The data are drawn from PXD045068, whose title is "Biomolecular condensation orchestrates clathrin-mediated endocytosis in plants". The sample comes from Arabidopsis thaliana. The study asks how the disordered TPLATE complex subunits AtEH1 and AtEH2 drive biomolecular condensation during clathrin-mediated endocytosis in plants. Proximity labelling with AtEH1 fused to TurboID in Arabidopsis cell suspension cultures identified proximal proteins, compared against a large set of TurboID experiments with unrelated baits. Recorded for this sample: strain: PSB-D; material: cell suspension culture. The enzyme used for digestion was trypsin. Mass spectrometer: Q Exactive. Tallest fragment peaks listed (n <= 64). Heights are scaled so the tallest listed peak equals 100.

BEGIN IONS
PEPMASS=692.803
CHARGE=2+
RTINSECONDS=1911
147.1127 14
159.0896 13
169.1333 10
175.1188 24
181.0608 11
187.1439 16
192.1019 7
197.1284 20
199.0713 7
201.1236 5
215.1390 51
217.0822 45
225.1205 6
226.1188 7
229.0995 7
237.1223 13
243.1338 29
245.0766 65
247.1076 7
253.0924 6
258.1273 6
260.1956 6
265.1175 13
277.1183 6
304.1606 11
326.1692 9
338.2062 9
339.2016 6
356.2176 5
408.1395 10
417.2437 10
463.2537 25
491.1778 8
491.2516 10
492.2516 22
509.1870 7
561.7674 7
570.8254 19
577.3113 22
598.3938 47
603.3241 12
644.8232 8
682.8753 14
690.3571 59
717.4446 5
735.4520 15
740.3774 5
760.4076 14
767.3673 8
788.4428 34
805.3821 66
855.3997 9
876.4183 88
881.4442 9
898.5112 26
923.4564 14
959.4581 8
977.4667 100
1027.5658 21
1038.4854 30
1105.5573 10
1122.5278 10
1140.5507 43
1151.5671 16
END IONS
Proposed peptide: DEYTADSWIER
Est. probability: 99%
Chemical formula: C60H85N15O23; Theoretical neutral mass: 1383.5943 Da; Explained intensity: 53%; Backbone bonds with an ion: 9 of 10
Assignments: 175.12 y1, 304.16 y2, 417.24 y3, 603.32 y4, 690.36 y5, 805.38 y6, 876.42 y7, 977.47 y8, 245.08 b2, 408.14 b3, 509.19 b4, 959.46 y8-H2O, 1122.53 y9-H2O, 561.77 y9-H2O^2, 491.18 b4-H2O, 217.08 a2, 215.14 int IE-CO, 237.12 int YT-CO, 243.13 int IE, 247.11 int YT-H2O, 265.12 int YT, 159.09 Imm-W
Probable second peptide in the scan: RNALYAVHLDYGSSPVGTR/3 at m/z 692.69, with 788.44 b7, 923.46 y9, 1038.49 y10, 1151.57 y11